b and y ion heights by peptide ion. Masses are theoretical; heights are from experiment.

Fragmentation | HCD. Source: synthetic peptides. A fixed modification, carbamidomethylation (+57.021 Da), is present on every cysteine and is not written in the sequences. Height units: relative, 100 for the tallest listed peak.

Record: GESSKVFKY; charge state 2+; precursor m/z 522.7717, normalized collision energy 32
182.081|69 (y1)
187.071|100 (b2)
274.103|14 (b3)
310.176|45 (y2)
342.708|5 (y5^2)
361.135|6 (b4)
386.224|7 (y6^2)
429.740|52 (y7^2)
432.235|7 (b8^2)
457.245|28 (y3)
489.230|14 (b5)
494.261|8 (y8^2)
556.313|17 (y4)
588.299|45 (b6)
684.408|13 (y5)
735.367|36 (b7)
771.440|19 (y6)
858.472|51 (y7)
863.462|8 (b8)

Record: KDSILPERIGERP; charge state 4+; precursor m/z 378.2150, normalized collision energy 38
116.071|74 (y1)
244.129|44 (b2)
272.172|7 (y2)
331.161|10 (b3)
364.214|10 (y6^2)
428.735|38 (y7^2)
444.245|18 (b4)
458.236|10 (y4)
477.262|100 (y8^2)
533.804|5 (y9^2)
571.320|14 (y5)

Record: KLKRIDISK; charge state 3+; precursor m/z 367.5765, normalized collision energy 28
147.113|23 (y1)
234.145|19 (y2)
242.186|2 (b2)
347.229|15 (y3)
366.224|2 (y6^2)
377.750|18 (b6^2)
430.272|37 (y7^2)
434.292|8 (b7^2)
462.256|2 (y4)
477.808|23 (b8^2)
486.814|100 (y8^2)
731.441|7 (y6)
754.493|2 (b6)

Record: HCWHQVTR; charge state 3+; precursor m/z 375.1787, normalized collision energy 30
175.119|100 (y1)
276.167|19 (y2)
298.097|39 (b2)
311.121|14 (b4^2)
320.680|17 (y5^2)
375.235|55 (y3)
503.294|94 (y4)
621.235|13 (b4)
640.353|37 (y5)

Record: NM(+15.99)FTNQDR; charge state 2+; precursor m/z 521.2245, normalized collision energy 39
175.119|55 (y1)
262.086|36 (b2)
290.146|12 (y2)
418.204|15 (y3)
532.247|39 (y4)
633.295|73 (y5)
780.363|100 (y6)